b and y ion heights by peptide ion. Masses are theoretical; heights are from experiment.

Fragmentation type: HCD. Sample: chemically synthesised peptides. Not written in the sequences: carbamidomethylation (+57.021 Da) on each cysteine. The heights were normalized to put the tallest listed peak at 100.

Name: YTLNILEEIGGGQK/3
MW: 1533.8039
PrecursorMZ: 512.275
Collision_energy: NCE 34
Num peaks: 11
138.089 8 y_2++
147.113 19 y_1
332.193 9 y_3
378.202 5 b_3
389.214 11 y_4
446.236 100 y_5
492.245 21 b_4
559.320 32 y_6
605.329 17 b_5
688.362 27 y_7
817.405 27 y_8

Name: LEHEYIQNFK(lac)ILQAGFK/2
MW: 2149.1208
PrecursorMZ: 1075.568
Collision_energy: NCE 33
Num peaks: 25
147.113 31 y_1
294.181 19 y_2
351.203 40 y_3
380.193 96 b_3
422.240 67 y_4
509.235 96 b_4
550.298 40 y_5
663.382 67 y_6
672.299 100 b_5
776.466 36 y_7
785.383 60 b_6
913.441 29 b_7
954.504 15 y_15++
976.583 36 y_8
1027.484 10 b_8
1123.651 21 y_9
1174.553 27 b_9
1237.694 38 y_10
1365.753 47 y_11
1374.669 25 b_10
1478.837 32 y_12
1487.753 18 b_11
1600.837 9 b_12
1641.900 30 y_13
1770.943 8 y_14

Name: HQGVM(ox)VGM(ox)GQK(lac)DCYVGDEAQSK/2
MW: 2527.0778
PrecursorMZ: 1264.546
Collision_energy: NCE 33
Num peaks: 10
147.113 22 y_1
234.145 46 y_2
266.125 66 b_2
362.203 43 y_3
422.215 39 b_4
433.241 66 y_4
562.283 48 y_5
668.318 41 b_6
734.332 100 y_7
833.400 82 y_8

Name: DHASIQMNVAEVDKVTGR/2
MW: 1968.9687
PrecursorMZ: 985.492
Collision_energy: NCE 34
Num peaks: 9
175.119 100 y_1
232.140 20 y_2
253.093 34 b_2
324.130 18 b_3
411.162 8 b_4
560.352 14 y_5
1187.638 9 y_11
1318.678 14 y_12
1446.737 18 y_13

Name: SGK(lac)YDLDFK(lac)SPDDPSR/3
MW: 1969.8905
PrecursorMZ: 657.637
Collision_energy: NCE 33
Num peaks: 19
145.061 2 b_2
173.092 1 b_3++
175.119 14 y_1
262.151 2 y_2
343.659 32 y_6++
345.177 50 b_3
359.204 100 y_3
387.175 7 y_7++
474.231 26 y_4
508.240 6 b_4
589.258 18 y_5
623.267 13 b_5
686.310 69 y_6
736.351 7 b_6
773.342 84 y_7
851.378 12 b_7
973.458 14 y_8
998.447 10 b_8
1120.527 4 y_9

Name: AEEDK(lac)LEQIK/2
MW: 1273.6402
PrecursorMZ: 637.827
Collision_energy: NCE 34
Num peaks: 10
147.113 100 y_1
201.087 84 b_2
260.197 40 y_2
330.130 15 b_3
388.255 33 y_3
517.298 70 y_4
630.382 71 y_5
830.498 64 y_6
945.525 62 y_7
1074.568 88 y_8

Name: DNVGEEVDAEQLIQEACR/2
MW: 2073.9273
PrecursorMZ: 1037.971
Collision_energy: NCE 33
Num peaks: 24
175.119 17 y_1
230.077 93 b_2
329.146 24 b_3
335.150 12 y_2
386.167 10 b_4
406.187 31 y_3
515.210 9 b_5
535.229 35 y_4
644.252 11 b_6
663.288 80 y_5
743.321 6 b_7
776.372 50 y_6
858.348 3 b_8
889.456 43 y_7
1017.515 43 y_8
1146.557 42 y_9
1217.594 53 y_10
1299.570 3 b_12
1332.621 100 y_11
1431.690 45 y_12
1560.732 32 y_13
1689.775 6 y_14
1746.796 20 y_15
1845.865 4 y_16

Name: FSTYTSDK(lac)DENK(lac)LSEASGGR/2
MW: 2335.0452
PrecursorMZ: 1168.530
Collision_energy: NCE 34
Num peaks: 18
175.119 14 y_1
232.140 9 y_2
235.108 6 b_2
289.162 33 y_3
336.155 11 b_3
376.194 53 y_4
447.231 58 y_5
576.274 26 y_6
663.306 100 y_7
776.390 46 y_8
976.506 36 y_9
1090.549 35 y_10
1219.591 38 y_11
1334.618 49 y_12
1534.734 32 y_13
1649.761 28 y_14
1736.793 43 y_15
1837.841 27 y_16

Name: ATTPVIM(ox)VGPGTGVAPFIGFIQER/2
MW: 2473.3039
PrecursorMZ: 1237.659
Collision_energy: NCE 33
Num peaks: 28
173.092 1 b_2
175.119 14 y_1
274.140 2 b_3
304.162 6 y_2
371.193 3 b_4
432.220 12 y_3
470.261 10 b_5
545.304 9 y_4
583.345 5 b_6
692.373 5 y_5
730.380 6 b_7
749.394 31 y_6
794.928 3 y_15++
823.438 1 y_16++
829.449 2 b_8
862.478 13 y_7
886.470 2 b_9
1009.547 4 y_8
1106.599 73 y_9
1177.636 50 y_10
1276.705 7 y_11
1333.726 36 y_12
1434.774 12 y_13
1491.795 7 y_14
1588.848 67 y_15
1645.870 100 y_16
1744.938 33 y_17
1891.974 6 y_18

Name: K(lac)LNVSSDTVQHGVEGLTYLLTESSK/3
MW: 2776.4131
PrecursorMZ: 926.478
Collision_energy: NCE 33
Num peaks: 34
147.113 25 y_1
234.145 21 y_2
276.137 11 y_5++
314.207 83 b_2
321.177 38 y_3
428.250 100 b_3
450.219 21 y_4
527.319 29 b_4
551.267 62 y_5
614.351 4 b_5
641.325 3 b_11++
664.351 37 y_6
719.370 65 b_13++
720.385 39 y_13++
777.435 26 y_7
816.410 3 b_7
817.425 22 y_15++
930.989 4 y_17++
940.499 20 y_8
981.513 12 y_18++
1039.026 4 y_19++
1041.546 13 y_9
1082.542 17 y_20++
1126.058 43 y_21++
1154.630 6 y_10
1175.592 20 y_22++
1211.652 28 y_11
1232.614 40 y_23++
1289.156 8 y_24++
1340.694 29 y_12
1439.763 9 y_13
1496.784 39 y_14
1633.843 23 y_15
1761.902 4 y_16